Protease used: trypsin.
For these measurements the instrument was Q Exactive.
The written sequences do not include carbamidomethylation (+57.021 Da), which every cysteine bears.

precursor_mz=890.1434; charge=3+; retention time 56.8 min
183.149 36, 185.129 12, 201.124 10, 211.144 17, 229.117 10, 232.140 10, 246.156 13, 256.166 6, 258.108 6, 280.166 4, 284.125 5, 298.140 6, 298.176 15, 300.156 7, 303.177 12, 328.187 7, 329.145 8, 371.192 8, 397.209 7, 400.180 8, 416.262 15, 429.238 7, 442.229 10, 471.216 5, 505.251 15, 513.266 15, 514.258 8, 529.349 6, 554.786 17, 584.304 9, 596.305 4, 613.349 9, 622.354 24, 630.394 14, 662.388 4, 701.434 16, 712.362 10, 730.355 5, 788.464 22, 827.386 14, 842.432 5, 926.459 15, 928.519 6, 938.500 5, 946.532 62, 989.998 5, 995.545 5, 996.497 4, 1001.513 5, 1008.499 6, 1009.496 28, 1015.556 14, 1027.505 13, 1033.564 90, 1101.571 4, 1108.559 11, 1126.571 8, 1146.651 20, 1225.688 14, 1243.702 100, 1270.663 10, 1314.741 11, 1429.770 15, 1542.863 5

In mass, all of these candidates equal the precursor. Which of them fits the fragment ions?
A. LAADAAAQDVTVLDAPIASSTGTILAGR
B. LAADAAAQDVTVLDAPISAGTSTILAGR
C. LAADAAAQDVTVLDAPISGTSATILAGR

C, peptide LAADAAAQDVTVLDAPISGTSATILAGR.

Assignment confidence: 99%
Marked peaks: {"int. PI-CO": 183.149, "b2": 185.129, "int. VT": 201.124, "int. PI": 211.144, "int. LD": 229.117, "y2": 232.140, "b3": 256.166, "int. AAD": 258.108, "int. PIS-H2O": 280.166, "int. DAP": 284.125, "int. PIS": 298.176, "int. LDA": 300.156, "y3": 303.177, "int. VLD": 328.187, "int. AADA": 329.145, "b4": 371.192, "int. LDAP": 397.209, "y4": 416.262, "int. TVLD": 429.238, "b5": 442.229, "b6": 513.266, "y5": 529.349, "b7": 584.304, "y13-H2O 2+": 613.349, "y13 2+": 622.354, "y6": 630.394, "y7": 701.434, "b8": 712.362, "y8": 788.464, "b9": 827.386, "b10": 926.459, "y10-H2O": 928.519, "y10": 946.532, "b11-H2O": 1009.496, "y11-H2O": 1015.556, "b11": 1027.505, "y11": 1033.564, "b12-H2O": 1108.559, "b12": 1126.571, "y12": 1146.651, "y13-H2O": 1225.688, "y13": 1243.702, "y14": 1314.741, "y15": 1429.770, "y16": 1542.863}